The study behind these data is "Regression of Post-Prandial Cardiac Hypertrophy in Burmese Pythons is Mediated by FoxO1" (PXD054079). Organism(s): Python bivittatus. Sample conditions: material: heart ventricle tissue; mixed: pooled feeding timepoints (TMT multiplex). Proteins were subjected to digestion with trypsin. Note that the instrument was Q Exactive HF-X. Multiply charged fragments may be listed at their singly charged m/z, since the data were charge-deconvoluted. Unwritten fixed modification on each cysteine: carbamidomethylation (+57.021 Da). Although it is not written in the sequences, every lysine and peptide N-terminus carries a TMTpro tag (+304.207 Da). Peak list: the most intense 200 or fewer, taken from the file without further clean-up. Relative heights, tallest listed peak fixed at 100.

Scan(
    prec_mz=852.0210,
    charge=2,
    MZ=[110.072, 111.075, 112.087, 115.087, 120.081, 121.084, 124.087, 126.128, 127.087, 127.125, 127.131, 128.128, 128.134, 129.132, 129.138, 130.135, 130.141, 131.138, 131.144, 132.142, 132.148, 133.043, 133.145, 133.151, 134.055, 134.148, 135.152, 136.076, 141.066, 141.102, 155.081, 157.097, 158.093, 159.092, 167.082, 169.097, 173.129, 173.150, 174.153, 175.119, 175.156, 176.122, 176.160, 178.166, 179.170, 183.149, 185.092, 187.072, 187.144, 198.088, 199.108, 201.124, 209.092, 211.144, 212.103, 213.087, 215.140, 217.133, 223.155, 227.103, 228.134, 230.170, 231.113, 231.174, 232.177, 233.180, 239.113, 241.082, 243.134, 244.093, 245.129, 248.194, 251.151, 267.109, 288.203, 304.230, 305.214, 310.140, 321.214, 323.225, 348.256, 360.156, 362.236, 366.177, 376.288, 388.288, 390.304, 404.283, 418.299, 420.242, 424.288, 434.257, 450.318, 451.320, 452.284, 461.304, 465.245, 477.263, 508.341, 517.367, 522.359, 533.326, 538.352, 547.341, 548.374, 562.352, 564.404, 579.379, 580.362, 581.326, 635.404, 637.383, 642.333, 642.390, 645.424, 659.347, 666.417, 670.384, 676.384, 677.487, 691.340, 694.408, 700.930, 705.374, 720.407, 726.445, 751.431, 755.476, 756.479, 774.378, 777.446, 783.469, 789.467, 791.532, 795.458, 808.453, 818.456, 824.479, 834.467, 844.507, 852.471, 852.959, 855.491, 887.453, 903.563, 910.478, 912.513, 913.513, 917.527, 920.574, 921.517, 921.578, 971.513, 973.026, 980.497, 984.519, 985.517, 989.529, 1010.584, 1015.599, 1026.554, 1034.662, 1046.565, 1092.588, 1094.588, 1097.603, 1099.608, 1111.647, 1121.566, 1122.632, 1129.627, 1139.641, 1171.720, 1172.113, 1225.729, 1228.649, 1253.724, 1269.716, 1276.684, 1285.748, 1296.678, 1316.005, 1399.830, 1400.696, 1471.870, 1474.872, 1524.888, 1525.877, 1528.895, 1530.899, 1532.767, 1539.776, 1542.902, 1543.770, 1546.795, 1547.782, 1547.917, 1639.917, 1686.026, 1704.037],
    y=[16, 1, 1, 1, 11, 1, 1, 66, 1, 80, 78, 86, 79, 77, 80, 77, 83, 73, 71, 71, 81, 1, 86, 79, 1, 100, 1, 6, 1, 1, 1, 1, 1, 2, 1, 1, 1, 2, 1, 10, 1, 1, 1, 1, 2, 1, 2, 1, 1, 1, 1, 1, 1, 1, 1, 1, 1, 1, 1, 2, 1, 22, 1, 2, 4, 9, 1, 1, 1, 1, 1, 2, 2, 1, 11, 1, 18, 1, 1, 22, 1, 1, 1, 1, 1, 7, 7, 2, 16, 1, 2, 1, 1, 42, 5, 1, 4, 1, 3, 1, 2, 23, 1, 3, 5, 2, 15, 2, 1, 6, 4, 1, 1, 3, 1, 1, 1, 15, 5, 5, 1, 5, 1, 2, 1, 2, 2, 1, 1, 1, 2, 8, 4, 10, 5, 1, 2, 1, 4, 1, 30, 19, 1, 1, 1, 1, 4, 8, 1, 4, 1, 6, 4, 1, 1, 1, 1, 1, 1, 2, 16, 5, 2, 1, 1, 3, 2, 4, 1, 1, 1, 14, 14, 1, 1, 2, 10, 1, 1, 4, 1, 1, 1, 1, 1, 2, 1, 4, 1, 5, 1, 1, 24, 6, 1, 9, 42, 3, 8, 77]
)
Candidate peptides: {"LDHLENILK": "99%"}
Mods: only the fixed ones
Molecular formula: C65[13C]14H133N15[15N]4O21
Mass error: -0.0 ppm
Intensity explained: 72%
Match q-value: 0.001
Taxon: Python bivittatus
Fragment ions:
134.148	reporter ion
133.145	reporter ion
128.128	reporter ion
130.141	reporter ion
132.148	reporter ion
127.125	reporter ion
129.138	reporter ion
128.134	reporter ion
133.151	reporter ion
127.131	reporter ion
129.132	reporter ion
130.135	reporter ion
131.138	reporter ion
132.142	reporter ion
131.144	reporter ion
126.128	reporter ion
451.320	y1
533.326	b2
305.214	tag ion
1026.554	b6
110.072	H immonium
418.299	b1
564.404	y2
670.384	b3
1139.641	b7
791.532	y4
783.469	b4
390.304	a1
677.487	y3
912.513	b5
1285.748	y8
920.574	y5
1111.647	a7
642.390	a3
366.177	internal DHL
111.075	H immonium isotope
755.476	a4
135.152	reporter ion